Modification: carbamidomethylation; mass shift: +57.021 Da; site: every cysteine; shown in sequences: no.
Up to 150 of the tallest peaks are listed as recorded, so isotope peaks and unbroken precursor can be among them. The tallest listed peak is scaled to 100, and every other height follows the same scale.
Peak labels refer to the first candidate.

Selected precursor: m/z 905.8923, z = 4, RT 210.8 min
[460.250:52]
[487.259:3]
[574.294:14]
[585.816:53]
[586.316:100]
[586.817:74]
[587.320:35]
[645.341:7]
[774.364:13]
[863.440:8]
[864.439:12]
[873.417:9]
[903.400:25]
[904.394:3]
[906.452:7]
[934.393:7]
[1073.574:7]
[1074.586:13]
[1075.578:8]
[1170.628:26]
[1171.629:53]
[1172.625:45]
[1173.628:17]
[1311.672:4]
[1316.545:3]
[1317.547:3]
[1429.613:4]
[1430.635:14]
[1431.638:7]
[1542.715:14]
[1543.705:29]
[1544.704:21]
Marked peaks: 460.250 y4; 574.294 y5; 645.341 y6; 934.393 y8; 774.364 b7; 903.400 b8
Peptide call: RVDTCAAEFATDTAYLYSTYEEECEANPSTR (0.60)
Neutral mass: 3619.540 Da

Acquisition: The sample analysed here came from Pseudomonas putida KT2440. Conditions of this sample: strain: PaW85 (KT2440 isogenic); material: whole cells; genotype: wild type; medium: M9 glucose + casamino acids; time: mid-log phase. The proteins underwent trypsin digestion. Analysis was carried out on LTQ Orbitrap XL.